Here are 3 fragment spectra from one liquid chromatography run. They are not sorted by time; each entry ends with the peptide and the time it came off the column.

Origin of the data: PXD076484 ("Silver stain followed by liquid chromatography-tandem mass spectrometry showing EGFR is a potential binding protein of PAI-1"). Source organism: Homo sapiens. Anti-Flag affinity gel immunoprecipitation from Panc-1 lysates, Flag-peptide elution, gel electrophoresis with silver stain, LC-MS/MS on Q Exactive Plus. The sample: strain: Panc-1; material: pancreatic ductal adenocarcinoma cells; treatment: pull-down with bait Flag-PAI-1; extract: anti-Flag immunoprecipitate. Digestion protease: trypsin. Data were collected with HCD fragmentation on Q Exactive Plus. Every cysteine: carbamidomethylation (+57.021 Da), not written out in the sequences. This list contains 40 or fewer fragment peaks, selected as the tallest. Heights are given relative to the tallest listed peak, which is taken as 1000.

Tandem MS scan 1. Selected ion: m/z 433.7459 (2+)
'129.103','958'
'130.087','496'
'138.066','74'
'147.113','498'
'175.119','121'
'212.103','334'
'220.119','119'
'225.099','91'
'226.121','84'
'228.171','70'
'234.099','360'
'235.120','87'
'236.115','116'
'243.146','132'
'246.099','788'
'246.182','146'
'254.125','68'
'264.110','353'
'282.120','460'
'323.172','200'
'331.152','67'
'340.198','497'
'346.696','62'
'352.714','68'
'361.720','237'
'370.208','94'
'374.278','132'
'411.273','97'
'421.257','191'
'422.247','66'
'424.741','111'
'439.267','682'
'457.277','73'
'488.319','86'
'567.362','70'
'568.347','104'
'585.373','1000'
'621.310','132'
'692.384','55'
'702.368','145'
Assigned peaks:
147.113  y1 +K
246.182  y2 +V
374.278  y3 +K
488.319  y4 +N
585.373  y5 +P
361.720  y6^2 +H
282.120  b3 +GSH
621.310  b6 +PNK
129.103  y1-H2O
130.087  y1-NH3
228.171  y2-H2O
568.347  y5-NH3
264.110  b3-H2O
702.368  b7-H2O
254.125  a3
424.741  prec-H2O^2
212.103  internal PN
225.099  internal SH
235.120  internal HP
243.146  internal NK
340.198  internal PNK
439.267  internal PNKV
ID: GSHPNKVK 99%
Elution time: 6.0 minutes

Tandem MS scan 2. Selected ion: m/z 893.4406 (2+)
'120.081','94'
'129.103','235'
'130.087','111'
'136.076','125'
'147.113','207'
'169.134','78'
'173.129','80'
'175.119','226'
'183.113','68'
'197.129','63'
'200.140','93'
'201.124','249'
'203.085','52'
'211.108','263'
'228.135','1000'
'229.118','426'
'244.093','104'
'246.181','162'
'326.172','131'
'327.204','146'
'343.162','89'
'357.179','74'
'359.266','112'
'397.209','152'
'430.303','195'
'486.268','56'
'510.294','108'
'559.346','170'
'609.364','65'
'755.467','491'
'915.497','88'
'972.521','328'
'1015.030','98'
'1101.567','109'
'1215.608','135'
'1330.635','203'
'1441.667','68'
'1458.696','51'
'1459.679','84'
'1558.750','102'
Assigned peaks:
147.113  y1 +K
246.181  y2 +V
359.266  y3 +L
430.303  y4 +A
559.346  y5 +E
755.467  y7 +PV
915.497  y8 +C
972.521  y9 +G
1101.567  y10 +E
1215.608  y11 +N
1330.635  y12 +D
1459.679  y13 +Q(deam)
1558.750  y14 +V
228.135  b2 +VQ
327.204  b3 +V
129.103  y1-H2O
130.087  y1-NH3
1441.667  y13-H2O
211.108  b2-NH3
200.140  a2
169.134  internal PV-CO
197.129  internal PV
201.124  internal VQ(deam)-CO
229.118  internal VQ(deam)
244.093  internal NE
326.172  internal PVE
357.179  internal QVQ(deam)
397.209  internal PVEA
510.294  internal PVEAL
609.364  internal PVEALV
ID: VQVQ(deam)DNEGCPVEALVK 98%
Elution time: 20.4 minutes

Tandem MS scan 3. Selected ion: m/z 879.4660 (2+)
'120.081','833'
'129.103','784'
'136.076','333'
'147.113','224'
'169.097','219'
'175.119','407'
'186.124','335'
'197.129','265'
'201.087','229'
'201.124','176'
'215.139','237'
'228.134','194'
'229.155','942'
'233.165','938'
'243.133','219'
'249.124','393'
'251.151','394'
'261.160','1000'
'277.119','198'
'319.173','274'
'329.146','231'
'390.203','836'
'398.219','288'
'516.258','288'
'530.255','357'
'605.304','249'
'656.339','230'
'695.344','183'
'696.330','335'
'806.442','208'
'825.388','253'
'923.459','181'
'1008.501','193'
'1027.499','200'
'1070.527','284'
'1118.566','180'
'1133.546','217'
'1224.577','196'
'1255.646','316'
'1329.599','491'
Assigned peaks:
229.155  y2 +PL
695.344  y6
923.459  y8 +DL
1070.527  y9 +F
1255.646  y11 +GK
261.160  b2 +FL
390.203  b3 +E
233.165  a2
120.081  imm. F
ID: FLEIGKFDLSQNHPL 99%
Elution time: 26.9 minutes